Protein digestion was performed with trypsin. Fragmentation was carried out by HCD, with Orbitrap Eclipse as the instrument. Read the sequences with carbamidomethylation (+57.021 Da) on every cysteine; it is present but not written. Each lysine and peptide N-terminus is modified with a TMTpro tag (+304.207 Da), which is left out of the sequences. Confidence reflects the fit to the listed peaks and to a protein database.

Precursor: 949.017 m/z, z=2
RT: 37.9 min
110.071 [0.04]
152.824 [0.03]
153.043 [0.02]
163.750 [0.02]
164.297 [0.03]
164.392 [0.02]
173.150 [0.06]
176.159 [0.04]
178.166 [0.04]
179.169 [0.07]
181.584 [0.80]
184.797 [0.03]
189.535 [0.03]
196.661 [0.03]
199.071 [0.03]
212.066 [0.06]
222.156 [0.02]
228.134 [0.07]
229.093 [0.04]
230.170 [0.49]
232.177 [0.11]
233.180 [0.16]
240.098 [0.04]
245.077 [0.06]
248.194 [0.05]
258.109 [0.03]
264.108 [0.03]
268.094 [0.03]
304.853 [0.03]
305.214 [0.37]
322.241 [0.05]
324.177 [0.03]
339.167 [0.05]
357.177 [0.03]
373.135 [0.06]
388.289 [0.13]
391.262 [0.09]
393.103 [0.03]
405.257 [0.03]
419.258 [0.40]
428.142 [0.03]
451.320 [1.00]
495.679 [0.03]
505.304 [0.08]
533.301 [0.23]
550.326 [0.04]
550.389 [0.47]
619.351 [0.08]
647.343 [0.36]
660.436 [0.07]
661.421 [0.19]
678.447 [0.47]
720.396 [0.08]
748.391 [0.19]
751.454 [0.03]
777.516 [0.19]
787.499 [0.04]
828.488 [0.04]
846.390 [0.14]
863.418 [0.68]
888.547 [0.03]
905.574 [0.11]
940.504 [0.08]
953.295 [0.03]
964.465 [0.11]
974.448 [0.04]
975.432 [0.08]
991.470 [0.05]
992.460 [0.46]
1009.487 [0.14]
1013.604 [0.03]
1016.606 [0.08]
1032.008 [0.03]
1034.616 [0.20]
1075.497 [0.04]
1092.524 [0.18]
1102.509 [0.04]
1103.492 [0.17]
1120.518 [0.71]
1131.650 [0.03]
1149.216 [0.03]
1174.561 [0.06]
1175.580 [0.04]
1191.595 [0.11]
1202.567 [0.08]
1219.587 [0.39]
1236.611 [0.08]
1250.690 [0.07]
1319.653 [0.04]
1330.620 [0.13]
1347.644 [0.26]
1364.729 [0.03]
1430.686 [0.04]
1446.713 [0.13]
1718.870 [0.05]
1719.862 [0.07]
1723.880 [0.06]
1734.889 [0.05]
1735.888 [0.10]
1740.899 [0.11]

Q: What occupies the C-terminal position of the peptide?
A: Residue: lysine (K).

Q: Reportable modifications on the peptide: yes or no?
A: No reportable modification.

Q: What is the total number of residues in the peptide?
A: Residues: 11.

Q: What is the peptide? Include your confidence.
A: NNNTDEQVQVK
Certainty: 0.99

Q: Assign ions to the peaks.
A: QV internal (228.134), NN internal (229.093), EQ-18 internal (240.098), DE internal (245.077), EQ internal (258.109), tag ion (305.214), EQV-18 internal (339.167), EQV internal (357.177), DEQ internal (373.135), a1 (391.262), b1 (419.258), y1 (451.320), a2 (505.304), b2 (533.301), y2 (550.389), a3 (619.351), b3 (647.343), y3-18 (660.436), y3-17 (661.421), y3 (678.447), a4 (720.396), b4 (748.391), y4 (777.516), b5-17 (846.390), b5 (863.418), y5-17 (888.547), y5 (905.574), prec-17^2 (940.504), a6 (964.465), b6-18 (974.448), b6-17 (975.432), b6 (992.460), y6-18 (1016.606), y6 (1034.616), a7 (1092.524), b7-18 (1102.509), b7-17 (1103.492), b7 (1120.518), a8 (1191.595), b8-17 (1202.567), b8 (1219.587), y8 (1250.690), a9 (1319.653), b9-17 (1330.620), b9 (1347.644), y9 (1364.729), b10 (1446.713)

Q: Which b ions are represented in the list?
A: b1, b2, b3, b4, b5, b6, b7, b8, b9 and b10.

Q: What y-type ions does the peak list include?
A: y1, y2, y3, y4, y5, y6, y8 and y9.